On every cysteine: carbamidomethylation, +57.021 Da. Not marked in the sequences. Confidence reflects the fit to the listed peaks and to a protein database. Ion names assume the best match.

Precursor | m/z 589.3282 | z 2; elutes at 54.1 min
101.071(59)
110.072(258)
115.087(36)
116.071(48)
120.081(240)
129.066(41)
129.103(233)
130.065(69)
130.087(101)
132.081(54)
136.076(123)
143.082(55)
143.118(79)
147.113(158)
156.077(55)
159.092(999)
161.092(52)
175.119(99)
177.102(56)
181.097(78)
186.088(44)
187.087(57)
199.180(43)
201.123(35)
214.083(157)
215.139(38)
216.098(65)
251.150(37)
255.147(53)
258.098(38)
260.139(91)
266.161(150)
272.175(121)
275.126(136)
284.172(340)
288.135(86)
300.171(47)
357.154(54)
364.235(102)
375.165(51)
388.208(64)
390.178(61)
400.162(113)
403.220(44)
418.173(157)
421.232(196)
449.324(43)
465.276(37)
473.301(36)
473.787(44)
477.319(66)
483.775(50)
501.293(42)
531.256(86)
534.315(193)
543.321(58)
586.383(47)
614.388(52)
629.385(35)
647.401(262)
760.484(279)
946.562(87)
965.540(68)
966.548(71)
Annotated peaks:
- 110.072: H immonium
- 129.103: y(1)-H2O
- 130.087: y(1)-NH3
- 147.113: y(1)
- 159.092: W immonium
- 214.083: b(2)-H2O
- 251.150: int LH
- 260.139: int TW-CO
- 266.161: y(2)-H2O
- 272.175: int WL-CO
- 275.126: int HH
- 284.172: y(2)
- 288.135: int TW
- 300.171: int WL
- 364.235: int ILH
- 388.208: int LHH
- 390.178: a(3)
- 400.162: b(3)-H2O
- 403.220: y(3)-H2O
- 418.173: b(3)
- 421.232: y(3)
- 465.276: y(7)-NH3^2+
- 473.787: y(7)^2+
- 477.319: int LILH
- 501.293: int ILHH
- 531.256: b(4)
- 534.315: y(4)
- 647.401: y(5)
- 760.484: y(6)
- 946.562: y(7)
Possible identities:
1. (carb)-STWLILHHK - 99%
Formula: C55H84N16O13; Mass error: +1.2 ppm; Species: Homo sapiens; Measured neutral mass: 1176.642 Da

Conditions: The biological material was derived from Homo sapiens. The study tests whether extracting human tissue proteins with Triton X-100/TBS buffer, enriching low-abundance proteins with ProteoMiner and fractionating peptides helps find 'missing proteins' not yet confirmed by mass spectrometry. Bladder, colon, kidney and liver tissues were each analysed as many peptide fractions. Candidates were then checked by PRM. Conditions of this sample: material: liver tissue; method: LC-MS/MS, Q Exactive HF. Digestion protease: trypsin. The experiment used HCD for fragmentation.